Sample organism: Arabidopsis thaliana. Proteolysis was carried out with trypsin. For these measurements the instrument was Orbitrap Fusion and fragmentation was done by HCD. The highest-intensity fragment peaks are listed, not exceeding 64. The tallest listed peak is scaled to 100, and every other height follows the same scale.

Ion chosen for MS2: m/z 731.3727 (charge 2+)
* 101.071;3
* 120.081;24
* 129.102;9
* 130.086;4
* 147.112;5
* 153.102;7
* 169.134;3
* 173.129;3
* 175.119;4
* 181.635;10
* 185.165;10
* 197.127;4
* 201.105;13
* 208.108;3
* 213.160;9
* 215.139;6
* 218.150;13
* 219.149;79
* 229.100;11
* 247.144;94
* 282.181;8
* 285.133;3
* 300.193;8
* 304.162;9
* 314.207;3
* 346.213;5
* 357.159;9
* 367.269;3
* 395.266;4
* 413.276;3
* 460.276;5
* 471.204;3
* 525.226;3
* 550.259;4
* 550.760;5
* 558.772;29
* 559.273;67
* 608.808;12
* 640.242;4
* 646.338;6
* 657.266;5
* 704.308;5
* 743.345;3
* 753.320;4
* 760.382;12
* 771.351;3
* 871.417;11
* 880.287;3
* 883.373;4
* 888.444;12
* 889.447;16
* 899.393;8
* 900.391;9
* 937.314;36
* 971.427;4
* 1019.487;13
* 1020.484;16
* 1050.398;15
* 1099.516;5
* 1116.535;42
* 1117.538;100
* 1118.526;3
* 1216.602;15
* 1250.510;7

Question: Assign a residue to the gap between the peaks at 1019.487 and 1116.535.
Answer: The residue matching the gap of 97.048 is proline (P), residue mass 97.053.

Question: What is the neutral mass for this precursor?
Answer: That works out to 1460.731 Da: (m/z − 1.00728) × 2.

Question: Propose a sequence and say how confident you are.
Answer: FVVPMQNGELEAK
How sure: firm, 99%

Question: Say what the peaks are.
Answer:
y(1)+: 147.112
y(2)+: 218.150
y(4)+: 460.276
y(6)+: 646.338
y(7)+: 760.382
y(8)+: 888.444
y(9)+: 1019.487
y(10)+: 1116.535
y(10)++: 558.772
b(2)+: 247.144
b(3)+: 346.213
y(1)-H2O+: 129.102
y(1)-NH3+: 130.086
y(8)-NH3+: 871.417
y(10)-NH3+: 1099.516
y(10)-NH3++: 550.259
a(2)+: 219.149
int(VP-CO): 169.134
int(VP): 197.127
int(PM-CO): 201.105
int(PM): 229.100
int(PMQ): 357.159
int(PMQN): 471.204
int(PMQNGE): 657.266
Q immonium: 101.071
F immonium: 120.081
y(10)-NH3++ isotope: 550.760
y(9)+ isotope: 1020.484

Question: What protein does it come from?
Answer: Metallo-hydrolase/oxidoreductase superfamily protein (T3M22.5, Q9C535), residues 291 to 303.

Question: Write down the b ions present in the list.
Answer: b2 and b3.

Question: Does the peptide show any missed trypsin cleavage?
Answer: No site was missed.

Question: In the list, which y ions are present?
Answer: y1, y2, y4, y6, y7, y8, y9 and y10.